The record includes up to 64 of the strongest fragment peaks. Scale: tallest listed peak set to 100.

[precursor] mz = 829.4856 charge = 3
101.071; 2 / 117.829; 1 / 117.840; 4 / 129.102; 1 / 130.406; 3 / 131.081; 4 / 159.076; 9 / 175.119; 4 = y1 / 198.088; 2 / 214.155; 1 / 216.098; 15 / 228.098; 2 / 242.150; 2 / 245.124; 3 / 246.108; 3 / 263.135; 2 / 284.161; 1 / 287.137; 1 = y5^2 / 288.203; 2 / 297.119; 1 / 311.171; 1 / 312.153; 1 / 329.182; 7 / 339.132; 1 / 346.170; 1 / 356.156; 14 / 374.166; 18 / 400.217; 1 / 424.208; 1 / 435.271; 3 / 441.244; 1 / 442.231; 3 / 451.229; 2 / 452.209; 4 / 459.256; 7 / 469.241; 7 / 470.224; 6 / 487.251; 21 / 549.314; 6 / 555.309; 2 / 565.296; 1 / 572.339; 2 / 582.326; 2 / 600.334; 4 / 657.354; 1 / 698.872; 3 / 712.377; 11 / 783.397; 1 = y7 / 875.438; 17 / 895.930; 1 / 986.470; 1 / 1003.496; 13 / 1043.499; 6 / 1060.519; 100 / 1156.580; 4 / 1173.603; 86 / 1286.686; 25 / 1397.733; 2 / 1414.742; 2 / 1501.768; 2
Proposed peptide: KALKPMKEILPLLDLPLGDPER (about even)
Looks chimeric with: SASQIIGQYYNFLR/2 at m/z 830.43, with b2 159.076, b3 246.108, y2 288.203, b4 374.166, y3 435.271, b5 487.251, y4 549.314, b6 600.334, b7 657.354, y5 712.377, y6 875.438, y7 1003.496, y8 1060.519, y9 1173.603, y10 1286.686, y11 1414.742

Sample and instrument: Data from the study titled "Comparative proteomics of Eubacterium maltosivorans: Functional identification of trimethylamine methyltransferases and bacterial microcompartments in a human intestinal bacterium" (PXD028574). Sample: Eubacterium maltosivorans. Sample conditions: material: cells; medium: basal medium with 2.5 g/L peptone and 2.5 g/L yeast extract; time: late exponential phase. The sample was digested using trypsin. Instrument = Orbitrap Exploris 480; fragmentation = HCD.